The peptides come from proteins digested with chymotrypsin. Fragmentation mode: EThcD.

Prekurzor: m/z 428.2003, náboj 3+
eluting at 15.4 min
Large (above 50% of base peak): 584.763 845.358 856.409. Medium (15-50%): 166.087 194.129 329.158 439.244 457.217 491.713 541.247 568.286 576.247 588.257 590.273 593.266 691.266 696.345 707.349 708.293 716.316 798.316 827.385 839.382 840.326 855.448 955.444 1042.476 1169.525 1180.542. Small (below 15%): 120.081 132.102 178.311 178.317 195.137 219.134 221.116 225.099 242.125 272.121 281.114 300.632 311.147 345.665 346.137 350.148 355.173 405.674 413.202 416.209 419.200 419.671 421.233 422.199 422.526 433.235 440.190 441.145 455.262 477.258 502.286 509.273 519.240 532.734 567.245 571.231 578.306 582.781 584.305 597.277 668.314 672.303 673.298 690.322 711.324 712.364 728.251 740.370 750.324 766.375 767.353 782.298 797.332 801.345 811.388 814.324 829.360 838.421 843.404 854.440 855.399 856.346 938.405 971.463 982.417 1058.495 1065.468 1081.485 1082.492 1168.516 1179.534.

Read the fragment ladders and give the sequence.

The precursor ion at m/z 428.2003 carries charge 3+, so its neutral mass is 1281.579 Da.

y series, reading in from the C-terminus, initial value water plus a proton (19.018):
y1 132.102: +113.084 = L/I
y2 219.134: +87.032 = S
y4 455.262: +236.128 = tentatively H + V, order unknown
y5 584.305: +129.043 = E
y6 712.364: +128.059 = Q
y7 843.404: +131.040 = M
y8 971.463: +128.059 = Q
y9 1058.495: +87.032 = S
Last y ion to whole peptide (MH+): 224.09 = tentatively H + S, order unknown

The b ladder begins at 1.007 (a proton) and is read from the N-terminus:
b2 225.099: +224.092 = tentatively H + S, order unknown
b4 440.190: +215.091 = tentatively N + T, or Q + S, order unknown
b5 571.231: +131.041 = M

Combined: <gap 224.092>SQMQE<gap 236.128>SL. These steps give only the mass of each gap. Leu and Ile weigh the same, so both are written L.

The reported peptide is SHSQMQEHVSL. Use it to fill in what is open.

224.092: SH, 224.091 by calculation
236.128: HV, 236.127 by calculation
The peptide's calculated mass is 1281.577 Da.

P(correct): 99%
Assigned peaks:
132.102 → y1
219.134 → y2
455.262 → y4
584.305 → y5
712.364 → y6
843.404 → y7
971.463 → y8
1058.495 → y9
439.244 → z4
568.286 → z5
696.345 → z6
827.385 → z7
955.444 → z8
1042.476 → z9
1179.534 → z10
590.273 → z10(2+)
225.099 → b2
440.190 → b4
571.231 → b5
350.148 → b6(2+)
532.734 → b9(2+)
576.247 → b10(2+)
242.125 → c2
329.158 → c3
457.217 → c4
588.257 → c5
716.316 → c6
845.358 → c7
982.417 → c8
491.713 → c8(2+)
1081.485 → c9
541.247 → c9(2+)
1168.516 → c10
584.763 → c10(2+)
413.202 → y7-18(2+)
1180.542 → z10+1
567.245 → b10-18(2+)
422.526 → precursor-17(3+)